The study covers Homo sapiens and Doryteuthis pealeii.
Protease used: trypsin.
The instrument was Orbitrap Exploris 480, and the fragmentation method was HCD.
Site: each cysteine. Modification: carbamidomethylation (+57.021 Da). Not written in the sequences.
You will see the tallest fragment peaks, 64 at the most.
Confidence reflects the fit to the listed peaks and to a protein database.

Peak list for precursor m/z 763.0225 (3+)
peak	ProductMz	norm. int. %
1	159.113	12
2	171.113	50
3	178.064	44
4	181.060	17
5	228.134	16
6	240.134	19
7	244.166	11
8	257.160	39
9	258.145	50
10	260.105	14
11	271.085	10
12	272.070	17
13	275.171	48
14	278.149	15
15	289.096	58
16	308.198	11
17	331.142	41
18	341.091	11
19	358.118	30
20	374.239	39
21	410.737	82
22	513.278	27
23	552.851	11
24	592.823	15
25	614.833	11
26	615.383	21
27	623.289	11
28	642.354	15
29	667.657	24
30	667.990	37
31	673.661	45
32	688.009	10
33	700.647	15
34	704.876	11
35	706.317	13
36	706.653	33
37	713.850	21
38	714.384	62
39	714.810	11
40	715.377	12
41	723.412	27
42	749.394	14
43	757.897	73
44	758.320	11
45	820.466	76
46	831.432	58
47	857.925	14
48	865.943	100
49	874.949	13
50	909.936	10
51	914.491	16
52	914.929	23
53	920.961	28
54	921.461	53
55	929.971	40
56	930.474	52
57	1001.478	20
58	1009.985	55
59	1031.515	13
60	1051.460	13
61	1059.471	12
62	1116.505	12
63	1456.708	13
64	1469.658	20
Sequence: AVCQS(ph)FSGSVNRPSDQIVQK
Probability: 99%
PTMs: phosphorylation on S5
Molecular formula: C92H152N29O35PS
Mass error: -0.3 ppm
Neutral mass: 2286.046 Da
Stretches of unproven order: A1-V2, G8-S9, N11-R12, P13-D15, Q19-K20
Ion assignments:
171.113  b(2)
228.134  int. VQ
244.166  y(4)++
257.160  y(2)-H2O
258.145  y(2)-NH3
260.105  int. VC
275.171  y(2)
289.096  int. CQ
308.198  y(5)++
331.142  b(3)
374.239  y(3)
592.823  y(10)++
615.383  y(5)
642.354  y(11)++
706.317  y(18)+++
714.384  y(13)++
749.394  y(14)-NH3++
757.897  y(14)++
831.432  y(15)++
865.943  y(16)-H3PO4++
914.491  y(8)
914.929  y(16)++
929.971  y(17)-H3PO4++
930.474  y(17)-H3PO4++ 13C
1009.985  y(18)-H3PO4++